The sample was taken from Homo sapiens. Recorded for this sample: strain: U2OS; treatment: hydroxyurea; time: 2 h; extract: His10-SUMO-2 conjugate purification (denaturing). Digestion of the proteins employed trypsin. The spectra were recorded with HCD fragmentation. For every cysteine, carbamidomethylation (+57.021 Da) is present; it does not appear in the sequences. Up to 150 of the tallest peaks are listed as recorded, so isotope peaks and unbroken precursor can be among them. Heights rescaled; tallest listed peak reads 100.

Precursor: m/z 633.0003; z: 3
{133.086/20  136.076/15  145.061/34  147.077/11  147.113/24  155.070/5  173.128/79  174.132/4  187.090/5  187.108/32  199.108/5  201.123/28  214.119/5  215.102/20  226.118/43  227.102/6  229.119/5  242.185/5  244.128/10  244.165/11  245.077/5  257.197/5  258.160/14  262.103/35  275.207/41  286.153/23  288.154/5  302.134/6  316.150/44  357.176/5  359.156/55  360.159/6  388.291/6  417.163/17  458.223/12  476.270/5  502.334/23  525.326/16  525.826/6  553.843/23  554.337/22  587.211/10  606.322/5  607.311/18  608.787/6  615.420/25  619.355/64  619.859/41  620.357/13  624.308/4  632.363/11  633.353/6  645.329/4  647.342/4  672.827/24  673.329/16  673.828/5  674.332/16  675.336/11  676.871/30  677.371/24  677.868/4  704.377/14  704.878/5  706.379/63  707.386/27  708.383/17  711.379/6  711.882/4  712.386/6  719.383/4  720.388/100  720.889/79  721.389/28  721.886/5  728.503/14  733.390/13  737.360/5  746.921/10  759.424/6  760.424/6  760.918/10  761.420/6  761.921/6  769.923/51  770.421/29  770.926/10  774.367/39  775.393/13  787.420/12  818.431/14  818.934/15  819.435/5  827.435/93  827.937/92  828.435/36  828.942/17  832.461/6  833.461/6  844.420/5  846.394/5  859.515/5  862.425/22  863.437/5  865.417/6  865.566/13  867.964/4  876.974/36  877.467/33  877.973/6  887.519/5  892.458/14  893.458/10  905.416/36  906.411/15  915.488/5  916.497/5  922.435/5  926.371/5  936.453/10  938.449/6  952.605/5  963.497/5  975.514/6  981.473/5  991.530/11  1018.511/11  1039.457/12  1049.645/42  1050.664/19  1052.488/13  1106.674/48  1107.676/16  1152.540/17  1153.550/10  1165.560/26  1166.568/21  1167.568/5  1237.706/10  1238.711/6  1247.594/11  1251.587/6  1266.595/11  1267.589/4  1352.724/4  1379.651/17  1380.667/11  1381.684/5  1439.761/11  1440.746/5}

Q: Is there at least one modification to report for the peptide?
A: Yes, the following: carbamylation on the N-terminus.

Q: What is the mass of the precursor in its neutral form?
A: M = (m/z − 1.00728) × 3 = 1895.979 Da.

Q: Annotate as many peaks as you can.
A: 147.113 is y1, 275.207 is y2, 388.291 is y3, 502.334 is y4, 615.420 is y5, 728.503 is y6, 865.566 is y7, 1049.645 is y9, 525.326 is y9++, 1106.674 is y10, 553.843 is y10++, 1237.706 is y11, 619.355 is y11++, 1352.724 is y12, 676.871 is y12++, 1439.761 is y13, 720.388 is y13++, 769.923 is y14++, 827.435 is y15++, 876.974 is y16++, 145.061 is b1, 244.128 is b2, 359.156 is b3, 458.223 is b4, 257.197 is y2-H2O, 711.379 is y13-H2O++, 760.918 is y14-H2O++, 818.431 is y15-H2O++, 867.964 is y16-H2O++, 226.118 is b2-H2O, 187.108 is int(VS), 215.102 is int(VD), 242.185 is int(IK), 302.134 is int(DVS), 417.163 is int(DVSD), 360.159 is b3 isotope, 525.826 is y9++ isotope, 619.859 is y11++ isotope, 620.357 is y11++ 2nd isotope, 677.371 is y12++ isotope, 677.868 is y12++ 2nd isotope, 711.882 is y13-H2O++ isotope, 712.386 is y13-H2O++ 2nd isotope, 720.889 is y13++ isotope, 721.389 is y13++ 2nd isotope, 721.886 is y13++ 3rd isotope, 761.420 is y14-H2O++ isotope, 761.921 is y14-H2O++ 2nd isotope, 770.421 is y14++ isotope, 770.926 is y14++ 2nd isotope, 818.934 is y15-H2O++ isotope, 819.435 is y15-H2O++ 2nd isotope, 827.937 is y15++ isotope, 828.435 is y15++ 2nd isotope, 828.942 is y15++ 3rd isotope, 1107.676 is y10 isotope, 1238.711 is y11 isotope

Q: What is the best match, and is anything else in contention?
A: [+43.0058]-TVDVSDMGPSHIINIKK (0.99)

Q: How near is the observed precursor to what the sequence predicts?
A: Calc. m/z 632.9998, error +0.8 ppm.

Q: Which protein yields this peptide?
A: DNA-directed RNA polymerase III subunit RPC4 (POLR3D, P05423), residues 126 to 142.